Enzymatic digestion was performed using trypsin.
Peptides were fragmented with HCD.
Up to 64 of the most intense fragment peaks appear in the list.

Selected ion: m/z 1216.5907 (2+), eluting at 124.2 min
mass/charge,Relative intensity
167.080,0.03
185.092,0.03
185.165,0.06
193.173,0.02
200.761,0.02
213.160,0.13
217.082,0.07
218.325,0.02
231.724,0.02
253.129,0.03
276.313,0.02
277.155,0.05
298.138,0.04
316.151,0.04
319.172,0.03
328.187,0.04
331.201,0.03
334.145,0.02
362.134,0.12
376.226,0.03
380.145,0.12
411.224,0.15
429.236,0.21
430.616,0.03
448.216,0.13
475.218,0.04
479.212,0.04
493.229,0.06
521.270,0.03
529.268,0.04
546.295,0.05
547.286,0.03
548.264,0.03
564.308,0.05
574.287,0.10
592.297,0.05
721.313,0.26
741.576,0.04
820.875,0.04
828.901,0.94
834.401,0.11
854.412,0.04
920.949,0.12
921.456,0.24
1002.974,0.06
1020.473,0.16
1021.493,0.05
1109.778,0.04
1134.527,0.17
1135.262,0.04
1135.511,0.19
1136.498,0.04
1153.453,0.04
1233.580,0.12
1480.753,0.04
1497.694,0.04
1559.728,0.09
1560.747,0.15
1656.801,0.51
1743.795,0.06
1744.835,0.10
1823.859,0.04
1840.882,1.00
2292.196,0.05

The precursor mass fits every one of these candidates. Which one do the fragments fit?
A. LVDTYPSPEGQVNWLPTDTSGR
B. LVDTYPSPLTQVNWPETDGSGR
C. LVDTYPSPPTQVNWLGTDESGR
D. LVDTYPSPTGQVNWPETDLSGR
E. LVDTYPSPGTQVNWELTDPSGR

Chosen: C (LVDTYPSPPTQVNWLGTDESGR). Matched b and y ions by option: 10 for A, 11 for B, 16 for C, 11 for D and 10 for E.

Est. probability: 0.99
Peak assignments: 319.172 is y3, 448.216 is y4, 721.313 is y7, 834.401 is y8, 1020.473 is y9, 1134.527 is y10, 1233.580 is y11, 1559.728 is y14, 1656.801 is y15, 828.901 is y15 2+, 1840.882 is y17, 920.949 is y17 2+, 213.160 is b2, 328.187 is b3, 429.236 is b4, 592.297 is b5, 1823.859 is y17-NH3, 411.224 is b4-H2O, 574.287 is b5-H2O, 185.165 is a2, 167.080 is internal PS-H2O, 185.092 is internal PS, 217.082 is internal DT, 298.138 is internal VDT-H2O, 316.151 is internal VDT, 362.134 is internal DTY-H2O, 380.145 is internal DTY, 479.212 is internal VDTY, 921.456 is y17 2+ isotope